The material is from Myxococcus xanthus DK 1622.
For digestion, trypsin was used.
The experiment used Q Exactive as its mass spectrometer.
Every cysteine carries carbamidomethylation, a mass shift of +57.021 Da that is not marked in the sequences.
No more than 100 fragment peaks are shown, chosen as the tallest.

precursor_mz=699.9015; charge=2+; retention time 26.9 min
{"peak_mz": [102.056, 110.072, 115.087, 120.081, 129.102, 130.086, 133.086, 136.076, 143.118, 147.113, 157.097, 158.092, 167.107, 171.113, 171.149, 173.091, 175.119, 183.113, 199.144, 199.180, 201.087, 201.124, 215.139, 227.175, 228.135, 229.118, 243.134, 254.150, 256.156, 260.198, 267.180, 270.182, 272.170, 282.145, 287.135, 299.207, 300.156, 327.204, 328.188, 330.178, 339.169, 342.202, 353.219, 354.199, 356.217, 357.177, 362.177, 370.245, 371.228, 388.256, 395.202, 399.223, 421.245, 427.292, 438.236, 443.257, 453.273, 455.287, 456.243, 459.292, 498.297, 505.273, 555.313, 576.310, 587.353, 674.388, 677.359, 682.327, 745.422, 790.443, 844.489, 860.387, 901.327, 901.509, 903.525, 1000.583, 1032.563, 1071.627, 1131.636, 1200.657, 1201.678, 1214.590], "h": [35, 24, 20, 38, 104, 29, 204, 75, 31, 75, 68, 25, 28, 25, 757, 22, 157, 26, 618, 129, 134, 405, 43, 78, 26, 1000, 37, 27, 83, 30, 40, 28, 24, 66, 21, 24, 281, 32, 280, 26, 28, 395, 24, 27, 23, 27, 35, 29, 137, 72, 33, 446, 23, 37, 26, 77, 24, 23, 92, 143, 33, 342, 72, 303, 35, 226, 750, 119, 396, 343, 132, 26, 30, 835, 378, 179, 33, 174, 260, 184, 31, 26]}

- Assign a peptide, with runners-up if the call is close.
  VVEAVGVASQAQLK (prob. 99%)

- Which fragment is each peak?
  E immonium at 102.06; y1-H2O+ at 129.10; y1-NH3+ at 130.09; internal-AV-CO at 143.12; y1+ at 147.11; internal-VG at 157.10; internal-AV at 171.11; a2+ at 171.15; internal-EA-CO at 173.09; b2+ at 199.14; internal-EA at 201.09; internal-VE-CO at 201.12; internal-AVG at 228.14; internal-VE at 229.12; y2+ at 260.20; internal-VEA-H2O at 282.15; internal-ASQ at 287.14; internal-VEA at 300.16; internal-AVGV at 327.20; b3+ at 328.19; internal-EAVG at 357.18; y3-H2O+ at 370.25; y3-NH3+ at 371.23; y3+ at 388.26; b4+ at 399.22; y4+ at 459.29; b5+ at 498.30; b6+ at 555.31; y5+ at 587.35; y6+ at 674.39; y7+ at 745.42; y8+ at 844.49; y9+ at 901.51; y10+ at 1000.58; y11+ at 1071.63; y12+ at 1200.66

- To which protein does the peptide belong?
  Phasin family protein (MXAN_3079, Q1D7U1), residues 133 to 146.